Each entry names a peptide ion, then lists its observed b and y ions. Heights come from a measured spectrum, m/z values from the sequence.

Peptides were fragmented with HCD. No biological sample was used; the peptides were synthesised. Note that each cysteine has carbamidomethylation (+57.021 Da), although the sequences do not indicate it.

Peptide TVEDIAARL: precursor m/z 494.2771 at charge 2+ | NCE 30
201.123 38 b2
288.203 2 y2
330.166 3 b3
359.240 7 y3
430.277 23 y4
445.193 6 b4
543.361 18 y5
658.388 25 y6
787.431 100 y7
886.499 2 y8

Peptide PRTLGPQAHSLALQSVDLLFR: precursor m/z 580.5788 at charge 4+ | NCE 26
175.119 4 y1
274.681 2 y4^2+
322.187 18 y2
332.195 1 y5^2+
381.729 3 y6^2+
410.563 3 b12^3+
425.245 1 y7^2+
435.271 28 y3
448.258 3 b13^3+
479.764 2 b9^2+
489.274 2 y8^2+
490.944 7 b14^3+
519.955 8 b15^3+
523.281 4 b10^2+
548.355 24 y4
579.823 10 b11^2+
591.320 2 b17^3+
615.341 100 b12^2+
663.382 100 y5
671.883 76 b13^2+
681.393 3 y12^2+
735.912 34 b14^2+
762.451 11 y6
779.428 24 b15^2+
821.463 1 b8
828.963 1 b16^2+
849.483 27 y7
886.476 11 b17^2+
943.018 2 b18^2+
977.541 1 y8

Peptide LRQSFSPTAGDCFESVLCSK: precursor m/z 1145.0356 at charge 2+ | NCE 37
147.113 17 y1
234.145 44 y2
270.192 11 b2
394.175 100 y3
485.283 6 b4
507.260 56 y4
606.328 10 y5
632.352 22 b5
660.804 6 b12^2+
693.360 17 y6
719.383 50 b6
798.859 11 b14^2+
917.484 28 b8
988.521 23 b9
1160.569 70 b11
1320.600 16 b12
1596.711 13 b14
1657.720 5 y15
1683.743 9 b15
1782.812 8 b16
1895.896 7 b17

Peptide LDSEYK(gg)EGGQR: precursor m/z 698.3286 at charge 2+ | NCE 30
175.119 13 y1
229.118 31 b2
303.178 6 y2
316.150 14 b3
360.199 18 y3
394.704 8 y6^2+
417.220 72 y4
445.193 14 b4
476.236 36 y7^2+
540.757 6 y8^2+
546.263 100 y5
584.273 48 y9^2+
608.256 6 b5
641.787 48 y10^2+
788.401 83 y6
850.394 9 b6
951.464 82 y7
979.437 9 b7
1080.507 25 y8
1167.539 29 y9
1282.566 13 y10

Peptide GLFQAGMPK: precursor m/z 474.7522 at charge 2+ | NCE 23
147.113 19 y1
171.113 26 b2
244.166 48 y2
318.181 13 b3
375.206 6 y3
389.699 96 y7^2+
432.228 26 y4
446.240 20 b4
503.265 59 y5
517.277 4 b5
631.323 57 y6
705.339 11 b7
778.392 100 y7